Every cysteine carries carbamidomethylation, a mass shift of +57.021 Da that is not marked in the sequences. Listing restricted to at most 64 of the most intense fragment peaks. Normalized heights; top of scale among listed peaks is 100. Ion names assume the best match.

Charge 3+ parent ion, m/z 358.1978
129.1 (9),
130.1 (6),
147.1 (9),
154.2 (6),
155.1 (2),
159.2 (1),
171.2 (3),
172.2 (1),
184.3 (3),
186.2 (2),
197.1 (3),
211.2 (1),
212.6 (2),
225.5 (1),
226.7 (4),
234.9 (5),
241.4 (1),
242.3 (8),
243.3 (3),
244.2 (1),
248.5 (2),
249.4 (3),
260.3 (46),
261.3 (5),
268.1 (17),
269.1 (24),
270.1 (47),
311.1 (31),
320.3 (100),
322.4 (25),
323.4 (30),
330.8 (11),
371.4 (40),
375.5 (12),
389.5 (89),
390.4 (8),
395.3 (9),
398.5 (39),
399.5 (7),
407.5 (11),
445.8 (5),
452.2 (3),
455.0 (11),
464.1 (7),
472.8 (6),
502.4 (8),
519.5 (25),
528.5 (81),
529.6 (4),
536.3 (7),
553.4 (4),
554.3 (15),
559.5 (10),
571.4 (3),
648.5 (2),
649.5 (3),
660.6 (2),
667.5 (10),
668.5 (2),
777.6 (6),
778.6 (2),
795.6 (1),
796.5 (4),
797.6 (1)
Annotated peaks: 147.1 -> y1; 260.3 -> y2; 389.5 -> y3; 502.4 -> y4; 559.5 -> y5; 330.8 -> y6^2+; 472.8 -> y8^2+; 571.4 -> b5; 407.5 -> b7^2+; 129.1 -> y1-18; 242.3 -> y2-18; 395.3 -> b3-18; 554.3 -> b5-17; 398.5 -> b7-18^2+; 455.0 -> b8-18^2+; 390.4 -> y3 isotope
Plausible peptides:
  QFHTGIEIK (near certain)
Molecular formula: C49H77N13O14
Monoisotopic mass: 1071.5713 Da
Bonds covered: 7 of 8
Protein: Protein argonaute-2 (AGO2, Q9UKV8)
Protein positions: 441-449
Species: Homo sapiens

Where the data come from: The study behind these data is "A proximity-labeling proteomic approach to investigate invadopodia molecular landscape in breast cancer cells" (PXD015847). Taxonomy: Homo sapiens. Conditions of this sample: strain: MDA-MB-231; material: cells; extract: avidin pulldown of biotinylated proteins. Digested with trypsin. Instrument = LTQ Orbitrap Velos. Fragment masses are of low resolution, good to about 0.5 m/z.